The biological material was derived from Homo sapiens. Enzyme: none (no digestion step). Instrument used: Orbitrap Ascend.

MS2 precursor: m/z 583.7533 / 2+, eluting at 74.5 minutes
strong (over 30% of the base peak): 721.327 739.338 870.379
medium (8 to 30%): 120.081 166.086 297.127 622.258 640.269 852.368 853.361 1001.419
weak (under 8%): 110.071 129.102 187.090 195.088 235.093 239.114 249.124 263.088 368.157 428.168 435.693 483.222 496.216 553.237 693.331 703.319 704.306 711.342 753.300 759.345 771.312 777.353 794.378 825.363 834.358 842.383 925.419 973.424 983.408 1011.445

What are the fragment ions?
{"immonium H": 110.07, "immonium F": 120.08, "y1": 166.09, "internal-MM-CO": 235.09, "b2": 239.11, "internal-MM": 263.09, "y2": 297.13, "b3": 368.16, "y3": 428.17, "b8++": 435.69, "b4": 496.22, "b5": 553.24, "b6-H2O": 622.26, "b6": 640.27, "a7": 711.34, "b7-H2O": 721.33, "b7": 739.34, "a8": 842.38, "b8-H2O": 852.37, "b8": 870.38, "a9": 973.42, "b9-H2O": 983.41, "b9": 1001.42}

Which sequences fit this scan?
THEQGSVMMF
How sure: high, 99%
Lower-ranked matches: none

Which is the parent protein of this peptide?
Deoxynucleoside triphosphate triphosphohydrolase SAMHD1 (SAMHD1, Q9Y3Z3), residues 232 to 241.